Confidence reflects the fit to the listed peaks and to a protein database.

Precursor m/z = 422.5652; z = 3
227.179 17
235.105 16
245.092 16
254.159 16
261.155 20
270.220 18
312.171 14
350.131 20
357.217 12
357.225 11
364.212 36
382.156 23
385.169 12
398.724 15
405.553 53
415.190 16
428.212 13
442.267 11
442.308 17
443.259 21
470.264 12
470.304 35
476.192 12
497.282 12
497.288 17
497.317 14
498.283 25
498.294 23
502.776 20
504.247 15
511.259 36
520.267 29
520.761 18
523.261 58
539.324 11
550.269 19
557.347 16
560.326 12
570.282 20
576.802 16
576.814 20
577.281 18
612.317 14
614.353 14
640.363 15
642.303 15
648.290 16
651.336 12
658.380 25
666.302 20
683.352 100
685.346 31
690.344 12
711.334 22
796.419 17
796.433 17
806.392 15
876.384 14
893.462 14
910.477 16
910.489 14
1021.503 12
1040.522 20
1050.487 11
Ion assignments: {"227.18": "b2+", "261.16": "y2+", "398.72": "y7++", "442.27": "a4+", "470.26": "b4+", "497.28": "y4+", "511.26": "y9-H2O++", "520.27": "y9++", "576.80": "y10++", "612.32": "y5+", "683.35": "y6+", "796.43": "y7+", "893.46": "y8-NH3+", "910.48": "y8+", "1021.50": "y9-H2O+"}
Match: LIENIADHVNK (prob. 99%)
PTMs: none; Elemental formula: C55H92N16O18; Precursor error: -3.0 ppm; Explained intensity: 27%; Cleavages seen: 8 of 10; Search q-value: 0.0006; Protein: DNA topoisomerase (ATP-hydrolyzing) (NEF87_004585, A0ABY6HXQ4); Order not shown by the fragments: H8-V9, N10-K11

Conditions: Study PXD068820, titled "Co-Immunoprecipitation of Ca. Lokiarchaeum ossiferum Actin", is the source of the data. Organism of origin: Candidatus Lokiarchaeum ossiferum. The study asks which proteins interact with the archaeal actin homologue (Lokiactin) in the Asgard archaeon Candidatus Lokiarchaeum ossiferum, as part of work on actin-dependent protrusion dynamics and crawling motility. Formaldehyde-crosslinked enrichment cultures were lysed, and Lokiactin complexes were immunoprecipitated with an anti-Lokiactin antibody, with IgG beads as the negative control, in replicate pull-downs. Experimental condition: material: formaldehyde-crosslinked cell lysate; treatment: anti-Lokiactin antibody pull-down; extract: immunoprecipitation, on-bead digest. Enzyme: trypsin. Mass spectrometer: timsTOF HT.